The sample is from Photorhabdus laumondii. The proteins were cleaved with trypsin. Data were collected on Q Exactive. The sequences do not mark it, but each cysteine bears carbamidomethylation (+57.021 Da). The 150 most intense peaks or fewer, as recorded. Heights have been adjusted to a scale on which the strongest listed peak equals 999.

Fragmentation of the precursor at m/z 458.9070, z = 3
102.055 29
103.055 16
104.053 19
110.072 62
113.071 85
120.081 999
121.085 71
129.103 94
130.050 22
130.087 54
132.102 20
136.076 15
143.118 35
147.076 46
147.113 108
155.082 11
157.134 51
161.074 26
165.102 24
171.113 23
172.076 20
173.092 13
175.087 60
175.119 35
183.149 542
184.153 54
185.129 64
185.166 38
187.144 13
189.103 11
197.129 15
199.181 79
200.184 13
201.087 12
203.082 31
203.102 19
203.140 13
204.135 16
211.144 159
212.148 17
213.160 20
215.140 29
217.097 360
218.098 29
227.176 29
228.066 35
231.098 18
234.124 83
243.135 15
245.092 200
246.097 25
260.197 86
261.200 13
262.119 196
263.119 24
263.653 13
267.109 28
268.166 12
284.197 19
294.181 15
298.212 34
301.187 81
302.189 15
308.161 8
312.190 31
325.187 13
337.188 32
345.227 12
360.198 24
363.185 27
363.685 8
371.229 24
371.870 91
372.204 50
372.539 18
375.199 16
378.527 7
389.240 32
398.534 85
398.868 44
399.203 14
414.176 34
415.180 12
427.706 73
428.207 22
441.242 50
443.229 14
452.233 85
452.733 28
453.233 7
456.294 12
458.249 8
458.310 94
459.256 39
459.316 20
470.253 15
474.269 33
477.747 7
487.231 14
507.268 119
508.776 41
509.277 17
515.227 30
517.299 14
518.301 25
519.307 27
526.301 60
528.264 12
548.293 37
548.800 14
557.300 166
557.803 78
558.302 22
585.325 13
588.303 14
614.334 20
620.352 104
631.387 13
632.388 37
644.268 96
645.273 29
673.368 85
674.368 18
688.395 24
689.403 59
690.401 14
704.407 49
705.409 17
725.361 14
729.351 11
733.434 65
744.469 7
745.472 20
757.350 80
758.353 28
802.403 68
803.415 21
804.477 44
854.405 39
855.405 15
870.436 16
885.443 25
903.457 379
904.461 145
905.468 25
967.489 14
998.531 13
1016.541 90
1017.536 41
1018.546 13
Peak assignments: 147.113 y1; 260.197 y2; 389.240 y3; 526.301 y4; 263.653 y4++; 673.368 y5; 337.188 y5++; 802.403 y6; 903.457 y7; 452.233 y7++; 1016.541 y8; 508.776 y8++; 557.300 y9++; 371.870 y9+++; 262.119 b2; 129.103 y1-H2O; 130.087 y1-NH3; 371.229 y3-H2O; 885.443 y7-H2O; 443.229 y7-H2O++; 998.531 y8-H2O; 548.293 y9-H2O++; 245.092 b2-NH3; 234.124 a2; 183.149 int. PI-CO; 187.144 int. IT-CO; 197.129 int. IT-H2O; 203.102 int. TE-CO; 211.144 int. PI; 215.140 int. IT; 231.098 int. TE; 243.135 int. EI; 267.109 int. HE; 294.181 int. PIT-H2O; 312.190 int. PIT; 325.187 int. NPI; 414.176 int. EFH; 441.242 int. PITE; 515.227 int. TEFH; 588.303 int. PITEF; 725.361 int. PITEFH; 102.055 Imm-E; 110.072 Imm-H; 120.081 Imm-F; 121.085 Imm-F isotope; 184.153 int. PI-CO isotope; 212.148 int. PI isotope; 246.097 b2-NH3 isotope; 261.200 y2 isotope; 263.119 b2 isotope; 372.204 y9+++ isotope; 372.539 y9+++ 2nd isotope; 415.180 int. EFH isotope; 452.733 y7++ isotope; 453.233 y7++ 2nd isotope; 509.277 y8++ isotope; 548.800 y9-H2O++ isotope; 557.803 y9++ isotope; 558.302 y9++ 2nd isotope; 674.368 y5 isotope; 803.415 y6 isotope; 904.461 y7 isotope; 905.468 y7 2nd isotope; 1017.536 y8 isotope; 1018.546 y8 2nd isotope
Best match: FNPITEFHEIK (firm, 99%)
Formula: C65H95N15O18 | Calculated monoisotopic mass: 1373.6980 Da | Explained intensity: 62% | Cleavages seen: 9 of 10 | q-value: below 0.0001 | From protein: Carboxyltransferase domain-containing protein (GPY51_15510, A0A6L9JTU0) | Location: 521-531 | Species: Photorhabdus laumondii